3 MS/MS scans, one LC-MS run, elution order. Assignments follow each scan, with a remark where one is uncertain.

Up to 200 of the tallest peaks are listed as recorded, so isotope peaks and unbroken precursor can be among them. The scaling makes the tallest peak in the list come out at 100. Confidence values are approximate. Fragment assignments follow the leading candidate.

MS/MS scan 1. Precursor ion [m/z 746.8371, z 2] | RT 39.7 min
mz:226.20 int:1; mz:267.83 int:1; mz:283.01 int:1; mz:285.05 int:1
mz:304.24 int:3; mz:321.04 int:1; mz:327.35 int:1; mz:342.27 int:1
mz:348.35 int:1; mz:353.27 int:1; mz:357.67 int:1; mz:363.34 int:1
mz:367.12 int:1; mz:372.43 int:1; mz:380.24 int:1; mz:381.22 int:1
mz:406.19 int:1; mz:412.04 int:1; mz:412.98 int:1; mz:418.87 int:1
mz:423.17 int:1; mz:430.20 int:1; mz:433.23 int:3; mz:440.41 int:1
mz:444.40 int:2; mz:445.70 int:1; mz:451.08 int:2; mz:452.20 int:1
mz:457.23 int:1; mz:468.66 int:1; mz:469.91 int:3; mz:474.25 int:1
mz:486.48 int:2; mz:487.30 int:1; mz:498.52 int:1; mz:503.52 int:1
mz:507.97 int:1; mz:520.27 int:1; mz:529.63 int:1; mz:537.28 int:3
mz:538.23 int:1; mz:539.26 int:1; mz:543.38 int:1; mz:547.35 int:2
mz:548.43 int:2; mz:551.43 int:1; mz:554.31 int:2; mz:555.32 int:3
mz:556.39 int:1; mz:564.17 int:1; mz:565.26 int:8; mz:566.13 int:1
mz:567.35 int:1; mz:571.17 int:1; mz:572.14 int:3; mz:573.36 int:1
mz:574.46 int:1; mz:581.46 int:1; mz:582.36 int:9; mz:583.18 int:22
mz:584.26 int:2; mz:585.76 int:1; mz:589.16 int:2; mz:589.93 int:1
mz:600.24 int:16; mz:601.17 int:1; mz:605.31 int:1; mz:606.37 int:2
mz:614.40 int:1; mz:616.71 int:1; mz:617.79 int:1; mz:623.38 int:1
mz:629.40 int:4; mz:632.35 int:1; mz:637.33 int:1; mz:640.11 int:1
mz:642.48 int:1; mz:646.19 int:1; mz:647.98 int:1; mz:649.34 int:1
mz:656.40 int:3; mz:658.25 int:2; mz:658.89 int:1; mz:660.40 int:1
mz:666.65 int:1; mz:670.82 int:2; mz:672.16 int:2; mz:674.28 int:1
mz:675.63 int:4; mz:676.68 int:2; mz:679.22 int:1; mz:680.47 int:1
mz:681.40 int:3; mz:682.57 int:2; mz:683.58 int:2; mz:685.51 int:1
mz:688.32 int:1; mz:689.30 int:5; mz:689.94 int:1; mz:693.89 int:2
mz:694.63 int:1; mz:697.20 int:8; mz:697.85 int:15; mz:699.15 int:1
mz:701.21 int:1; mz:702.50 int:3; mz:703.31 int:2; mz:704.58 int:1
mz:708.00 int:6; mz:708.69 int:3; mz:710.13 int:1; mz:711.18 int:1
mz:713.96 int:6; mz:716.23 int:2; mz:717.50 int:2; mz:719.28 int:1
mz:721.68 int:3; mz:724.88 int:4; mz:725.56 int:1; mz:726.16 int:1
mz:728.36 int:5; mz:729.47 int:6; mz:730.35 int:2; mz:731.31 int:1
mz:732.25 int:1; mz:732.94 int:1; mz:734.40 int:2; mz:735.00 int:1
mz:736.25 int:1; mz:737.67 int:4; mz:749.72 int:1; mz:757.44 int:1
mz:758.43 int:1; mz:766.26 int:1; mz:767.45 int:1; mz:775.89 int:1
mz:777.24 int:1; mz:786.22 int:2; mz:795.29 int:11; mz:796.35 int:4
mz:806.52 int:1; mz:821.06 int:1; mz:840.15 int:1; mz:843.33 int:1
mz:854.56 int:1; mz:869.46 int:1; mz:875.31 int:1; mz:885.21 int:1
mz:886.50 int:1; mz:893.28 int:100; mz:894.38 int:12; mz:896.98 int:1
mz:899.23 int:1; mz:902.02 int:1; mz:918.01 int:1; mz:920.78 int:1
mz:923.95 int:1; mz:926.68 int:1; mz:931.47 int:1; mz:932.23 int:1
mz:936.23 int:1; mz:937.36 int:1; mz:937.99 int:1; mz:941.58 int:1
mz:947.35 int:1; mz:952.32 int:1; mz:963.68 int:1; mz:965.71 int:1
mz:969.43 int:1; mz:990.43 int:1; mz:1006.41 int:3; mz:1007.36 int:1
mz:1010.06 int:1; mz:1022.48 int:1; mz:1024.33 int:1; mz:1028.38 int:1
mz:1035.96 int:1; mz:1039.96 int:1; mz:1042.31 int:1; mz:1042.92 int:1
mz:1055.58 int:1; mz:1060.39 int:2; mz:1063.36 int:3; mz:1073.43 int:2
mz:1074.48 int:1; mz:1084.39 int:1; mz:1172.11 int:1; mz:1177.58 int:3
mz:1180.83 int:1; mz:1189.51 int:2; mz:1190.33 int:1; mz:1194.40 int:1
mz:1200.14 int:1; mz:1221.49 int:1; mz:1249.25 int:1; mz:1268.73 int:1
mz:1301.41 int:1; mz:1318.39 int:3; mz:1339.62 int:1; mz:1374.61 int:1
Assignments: 304.24 y_2, 433.23 y_3, 629.40 y_5, 893.28 y_7, 1006.41 y_8, 1063.36 y_9, 1177.58 y_10, 600.24 b_6, 697.20 b_7, 1060.39 b_10, 1318.39 b_12, 795.29 y_7-H3PO4, 582.36 b_6-H2O, 583.18 b_6-NH3, 697.85 precursor-H3PO4^2, 584.26 b_6-NH3 isotope, 601.17 b_6 isotope, 894.38 y_7 isotope, 1007.36 y_8 isotope
Proposed peptide: SDLNGLPS(+79.97)PVEER
ID confidence: 0.99
Next best: n/a

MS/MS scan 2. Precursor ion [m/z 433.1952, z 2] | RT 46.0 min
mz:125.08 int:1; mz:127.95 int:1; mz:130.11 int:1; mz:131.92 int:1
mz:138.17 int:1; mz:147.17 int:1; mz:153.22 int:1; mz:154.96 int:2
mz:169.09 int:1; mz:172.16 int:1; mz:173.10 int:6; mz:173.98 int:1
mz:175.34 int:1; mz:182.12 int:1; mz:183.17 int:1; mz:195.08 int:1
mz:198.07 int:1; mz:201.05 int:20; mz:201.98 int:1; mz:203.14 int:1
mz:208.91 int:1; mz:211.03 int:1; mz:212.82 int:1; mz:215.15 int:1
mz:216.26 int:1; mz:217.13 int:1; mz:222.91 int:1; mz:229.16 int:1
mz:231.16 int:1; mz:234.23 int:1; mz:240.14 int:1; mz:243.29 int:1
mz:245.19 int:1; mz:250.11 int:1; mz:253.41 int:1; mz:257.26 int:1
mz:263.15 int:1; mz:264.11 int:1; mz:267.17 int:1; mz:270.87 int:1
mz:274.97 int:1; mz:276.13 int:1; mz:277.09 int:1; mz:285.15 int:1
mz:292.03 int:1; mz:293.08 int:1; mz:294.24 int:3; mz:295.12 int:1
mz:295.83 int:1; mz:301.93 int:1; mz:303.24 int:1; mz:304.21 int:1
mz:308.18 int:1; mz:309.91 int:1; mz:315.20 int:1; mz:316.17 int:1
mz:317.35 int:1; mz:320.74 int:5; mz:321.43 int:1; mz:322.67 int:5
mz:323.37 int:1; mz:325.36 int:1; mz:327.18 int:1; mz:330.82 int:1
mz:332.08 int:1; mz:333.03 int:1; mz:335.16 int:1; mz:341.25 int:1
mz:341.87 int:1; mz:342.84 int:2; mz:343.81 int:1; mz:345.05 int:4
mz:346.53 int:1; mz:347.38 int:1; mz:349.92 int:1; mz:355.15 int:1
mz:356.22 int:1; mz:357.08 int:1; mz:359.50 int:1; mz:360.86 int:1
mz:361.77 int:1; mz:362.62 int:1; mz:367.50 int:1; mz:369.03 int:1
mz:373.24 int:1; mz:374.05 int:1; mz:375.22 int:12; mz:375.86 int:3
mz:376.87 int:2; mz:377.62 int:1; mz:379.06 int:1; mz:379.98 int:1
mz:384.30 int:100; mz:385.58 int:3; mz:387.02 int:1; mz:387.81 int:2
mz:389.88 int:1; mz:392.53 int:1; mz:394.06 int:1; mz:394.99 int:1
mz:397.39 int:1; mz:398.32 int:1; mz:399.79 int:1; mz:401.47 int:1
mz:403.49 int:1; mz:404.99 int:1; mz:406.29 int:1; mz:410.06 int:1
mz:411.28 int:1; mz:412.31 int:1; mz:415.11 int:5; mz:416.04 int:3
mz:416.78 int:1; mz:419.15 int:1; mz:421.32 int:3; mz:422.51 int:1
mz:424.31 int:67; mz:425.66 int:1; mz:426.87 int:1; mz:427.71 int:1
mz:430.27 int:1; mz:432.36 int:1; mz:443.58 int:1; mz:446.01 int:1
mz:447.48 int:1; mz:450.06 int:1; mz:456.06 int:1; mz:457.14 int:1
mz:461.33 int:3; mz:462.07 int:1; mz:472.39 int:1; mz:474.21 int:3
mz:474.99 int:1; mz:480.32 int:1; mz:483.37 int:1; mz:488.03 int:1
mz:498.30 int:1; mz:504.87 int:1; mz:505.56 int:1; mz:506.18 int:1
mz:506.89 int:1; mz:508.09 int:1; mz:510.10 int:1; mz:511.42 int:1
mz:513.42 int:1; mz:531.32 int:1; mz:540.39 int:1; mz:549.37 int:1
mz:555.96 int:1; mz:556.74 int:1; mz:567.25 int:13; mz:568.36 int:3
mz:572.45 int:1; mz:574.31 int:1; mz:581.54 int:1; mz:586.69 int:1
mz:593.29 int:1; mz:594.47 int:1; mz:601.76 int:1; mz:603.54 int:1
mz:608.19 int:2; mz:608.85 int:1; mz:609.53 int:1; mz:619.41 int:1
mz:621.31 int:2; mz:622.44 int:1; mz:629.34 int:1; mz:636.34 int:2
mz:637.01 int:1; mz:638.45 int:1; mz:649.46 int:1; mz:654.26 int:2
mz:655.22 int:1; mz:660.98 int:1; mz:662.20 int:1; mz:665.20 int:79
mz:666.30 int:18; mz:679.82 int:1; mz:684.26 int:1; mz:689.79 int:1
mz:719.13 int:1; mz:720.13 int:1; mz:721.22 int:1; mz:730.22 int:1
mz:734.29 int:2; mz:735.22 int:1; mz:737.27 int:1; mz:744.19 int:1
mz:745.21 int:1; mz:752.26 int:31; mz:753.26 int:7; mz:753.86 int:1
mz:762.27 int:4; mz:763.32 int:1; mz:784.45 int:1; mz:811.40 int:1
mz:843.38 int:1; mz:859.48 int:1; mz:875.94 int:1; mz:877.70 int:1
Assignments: 294.24 y_2, 461.33 y_3, 608.19 y_4, 665.20 y_5, 752.26 y_6, 201.05 b_2, 567.25 y_5-H3PO4, 474.21 b_5-H3PO4, 173.10 a_2, 384.30 precursor-H3PO4^2, 424.31 precursor-H2O^2, 568.36 y_5-H3PO4 isotope, 666.30 y_5 isotope, 753.26 y_6 isotope
Proposed peptide: LSGFS(+79.97)FK
ID confidence: 0.95
Next best: n/a

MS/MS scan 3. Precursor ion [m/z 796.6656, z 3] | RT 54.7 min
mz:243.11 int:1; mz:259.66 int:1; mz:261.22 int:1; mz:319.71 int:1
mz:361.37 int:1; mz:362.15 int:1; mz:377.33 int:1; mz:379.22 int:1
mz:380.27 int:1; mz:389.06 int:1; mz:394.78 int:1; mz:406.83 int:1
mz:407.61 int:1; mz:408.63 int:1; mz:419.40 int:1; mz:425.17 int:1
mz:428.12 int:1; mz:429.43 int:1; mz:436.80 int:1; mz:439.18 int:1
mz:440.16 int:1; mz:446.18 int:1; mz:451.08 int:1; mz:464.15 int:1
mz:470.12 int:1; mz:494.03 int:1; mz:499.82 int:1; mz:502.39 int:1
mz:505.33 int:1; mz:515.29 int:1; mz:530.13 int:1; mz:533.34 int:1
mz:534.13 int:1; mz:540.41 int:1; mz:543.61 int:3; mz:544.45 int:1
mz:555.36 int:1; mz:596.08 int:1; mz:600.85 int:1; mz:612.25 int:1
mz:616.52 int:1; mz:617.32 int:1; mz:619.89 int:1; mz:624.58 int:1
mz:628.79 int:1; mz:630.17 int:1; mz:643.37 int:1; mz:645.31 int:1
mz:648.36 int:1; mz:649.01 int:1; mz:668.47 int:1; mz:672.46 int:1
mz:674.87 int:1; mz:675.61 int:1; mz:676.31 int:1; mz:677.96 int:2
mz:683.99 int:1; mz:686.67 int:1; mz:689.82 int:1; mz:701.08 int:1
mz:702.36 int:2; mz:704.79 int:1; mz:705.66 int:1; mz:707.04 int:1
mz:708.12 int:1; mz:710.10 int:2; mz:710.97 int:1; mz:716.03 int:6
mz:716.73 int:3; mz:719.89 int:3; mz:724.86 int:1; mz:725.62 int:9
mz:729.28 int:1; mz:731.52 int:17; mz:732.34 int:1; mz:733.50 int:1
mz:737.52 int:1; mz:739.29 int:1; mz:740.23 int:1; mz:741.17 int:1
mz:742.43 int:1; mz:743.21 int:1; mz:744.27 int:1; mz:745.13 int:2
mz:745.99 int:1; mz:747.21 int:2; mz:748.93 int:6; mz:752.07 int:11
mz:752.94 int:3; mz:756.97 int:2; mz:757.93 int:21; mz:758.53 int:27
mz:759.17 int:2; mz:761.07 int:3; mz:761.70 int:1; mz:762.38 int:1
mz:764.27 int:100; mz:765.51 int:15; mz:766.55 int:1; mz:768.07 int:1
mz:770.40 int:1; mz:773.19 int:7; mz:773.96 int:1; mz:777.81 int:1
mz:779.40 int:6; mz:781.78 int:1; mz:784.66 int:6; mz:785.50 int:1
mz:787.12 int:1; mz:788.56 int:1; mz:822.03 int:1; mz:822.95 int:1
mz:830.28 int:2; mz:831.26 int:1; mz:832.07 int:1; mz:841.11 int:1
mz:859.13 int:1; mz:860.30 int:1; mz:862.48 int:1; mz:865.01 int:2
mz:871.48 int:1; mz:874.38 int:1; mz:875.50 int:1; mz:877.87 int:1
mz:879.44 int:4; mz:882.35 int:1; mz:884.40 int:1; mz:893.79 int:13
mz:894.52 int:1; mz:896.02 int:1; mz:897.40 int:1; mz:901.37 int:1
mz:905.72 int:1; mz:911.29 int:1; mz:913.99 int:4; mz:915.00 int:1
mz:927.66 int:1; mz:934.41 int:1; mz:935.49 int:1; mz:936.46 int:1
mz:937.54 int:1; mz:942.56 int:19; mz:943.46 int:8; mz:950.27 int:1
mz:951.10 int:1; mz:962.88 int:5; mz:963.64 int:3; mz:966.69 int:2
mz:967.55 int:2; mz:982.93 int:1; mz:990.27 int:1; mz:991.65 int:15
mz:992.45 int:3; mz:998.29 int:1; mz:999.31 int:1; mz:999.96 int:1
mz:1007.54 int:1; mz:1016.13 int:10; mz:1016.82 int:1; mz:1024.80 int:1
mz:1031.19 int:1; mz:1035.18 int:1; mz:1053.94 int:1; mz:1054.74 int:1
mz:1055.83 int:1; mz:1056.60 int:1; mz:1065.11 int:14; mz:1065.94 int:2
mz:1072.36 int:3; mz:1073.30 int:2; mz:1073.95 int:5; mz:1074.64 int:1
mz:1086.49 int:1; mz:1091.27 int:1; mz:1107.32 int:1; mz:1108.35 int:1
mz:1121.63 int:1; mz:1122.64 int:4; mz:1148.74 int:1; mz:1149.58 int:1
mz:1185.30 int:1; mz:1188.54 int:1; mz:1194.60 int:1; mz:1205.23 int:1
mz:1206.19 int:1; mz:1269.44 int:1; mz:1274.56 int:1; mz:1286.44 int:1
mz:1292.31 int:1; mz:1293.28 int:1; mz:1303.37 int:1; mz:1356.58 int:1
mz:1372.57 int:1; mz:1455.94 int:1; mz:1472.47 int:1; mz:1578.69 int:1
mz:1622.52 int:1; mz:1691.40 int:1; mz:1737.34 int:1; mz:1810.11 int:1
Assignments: 879.44 y_14^2, 962.88 y_15^2, 991.65 y_16^2, 1065.11 y_17^2, 1122.64 y_18^2, 748.93 y_18^3, 716.73 y_12-H3PO4^2, 773.19 y_13-H3PO4^2, 913.99 y_15-H3PO4^2, 942.56 y_16-H3PO4^2, 1016.13 y_17-H3PO4^2, 677.96 y_17-H3PO4^3, 1073.95 y_18-H3PO4^2, 752.07 b_14-H3PO4^2, 1072.36 b_19-H3PO4^2, 764.27 precursor-H3PO4^3
Proposed peptide: GSDFGS(+79.97)DISYNS(+79.97)PILHVYEK
ID confidence: 0.60
Next best: GSDFGS(+79.97)DIS(+79.97)YNSPILHVYEK (0.35)
Same sequence; the site is what is uncertain.

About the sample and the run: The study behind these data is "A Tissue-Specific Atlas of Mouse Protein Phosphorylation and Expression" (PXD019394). Sample: Mus musculus. Sample conditions: run type: fraction series; material: testis; extract: phosphopeptides, SCX-IMAC enrichment; fraction: 4. The digesting enzyme was trypsin. Note that the data were acquired on LTQ Orbitrap with CID fragmentation. Fragment m/z values are accurate only to about 0.5.